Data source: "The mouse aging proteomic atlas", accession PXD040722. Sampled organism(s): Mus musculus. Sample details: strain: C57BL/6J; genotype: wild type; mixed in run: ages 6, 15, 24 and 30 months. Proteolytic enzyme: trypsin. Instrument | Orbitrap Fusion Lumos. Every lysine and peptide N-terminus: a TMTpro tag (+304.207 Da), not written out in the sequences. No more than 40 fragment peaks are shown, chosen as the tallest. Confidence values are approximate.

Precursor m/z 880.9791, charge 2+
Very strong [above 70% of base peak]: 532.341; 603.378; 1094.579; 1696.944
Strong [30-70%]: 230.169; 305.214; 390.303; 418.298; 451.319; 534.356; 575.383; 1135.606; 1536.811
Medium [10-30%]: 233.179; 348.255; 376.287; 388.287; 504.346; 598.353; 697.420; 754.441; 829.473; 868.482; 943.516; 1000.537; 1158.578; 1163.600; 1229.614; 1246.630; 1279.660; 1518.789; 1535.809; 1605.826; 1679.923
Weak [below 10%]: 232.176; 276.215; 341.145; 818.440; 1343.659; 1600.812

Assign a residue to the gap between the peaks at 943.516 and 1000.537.
Gap of 57.021 observed, consistent with residue mass 57.021 for glycine (G).

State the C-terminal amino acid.
Lysine, i.e. K.

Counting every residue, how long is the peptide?
Length: 10 residues.

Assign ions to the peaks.
  451.319 y(1)
  598.353 y(2)
  818.440 y(4)
  1158.578 y(7)
  1229.614 y(8)
  1343.659 y(9)
  418.298 b(1)
  532.341 b(2)
  603.378 b(3)
  829.473 b(5)
  943.516 b(6)
  1000.537 b(7)
  1163.600 b(8)
  534.356 y(2)-CH4SO
  697.420 y(3)-CH4SO
  754.441 y(4)-CH4SO
  868.482 y(5)-CH4SO
  1094.579 y(7)-CH4SO
  1279.660 y(9)-CH4SO
  1246.630 b(9)-CH4SO
  390.303 a(1)
  504.346 a(2)
  575.383 a(3)
  1135.606 a(8)
  341.145 internal PEN
  305.214 tag ion

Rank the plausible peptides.
LNAPENGYM(ox)K [almost certain]